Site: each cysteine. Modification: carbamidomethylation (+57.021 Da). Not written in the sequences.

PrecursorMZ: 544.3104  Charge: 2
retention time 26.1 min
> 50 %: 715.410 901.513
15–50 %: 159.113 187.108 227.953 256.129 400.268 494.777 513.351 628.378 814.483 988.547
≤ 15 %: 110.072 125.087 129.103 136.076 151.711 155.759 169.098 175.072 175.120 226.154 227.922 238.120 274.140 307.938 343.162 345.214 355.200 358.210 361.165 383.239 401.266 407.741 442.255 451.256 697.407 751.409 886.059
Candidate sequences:
#1 VSSVSDLPKR, probability 0.99
Elemental formula: C46H82N14O16
Calculated mass: 1086.6033 Da
Precursor error: +2.7 ppm
Matched intensity: 85%
Bond coverage: 8 of 9
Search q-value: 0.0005
Observed mass: 1086.606 Da
Specificity: one end was not made by the enzyme
Order not fixed by the main ion series: P8-K9
Peak annotations: 159.113 [a2] | 169.098 [b2-H2O] | 175.072 [int SS] | 175.120 [y1] | 187.108 [b2] | 226.154 [int PK] | 256.129 [b3-H2O] | 274.140 [b3] | 355.200 [b4-H2O] | 358.210 [y6++] | 383.239 [y3-NH3] | 400.268 [y3] | 407.741 [y7++] | 442.255 [y8-H2O++] | 451.256 [y8++] | 494.777 [y9++] | 513.351 [y4] | 628.378 [y5] | 697.407 [y6-H2O] | 715.410 [y6] | 814.483 [y7] | 901.513 [y8] | 988.547 [y9]

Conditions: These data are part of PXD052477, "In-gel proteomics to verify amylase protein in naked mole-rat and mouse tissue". The study covers Mus musculus and Heterocephalus glaber. Recorded for this sample: extract: in-gel tryptic digest. Peptides were generated by digestion with trypsin. Instrument: Orbitrap Exploris 480, HCD.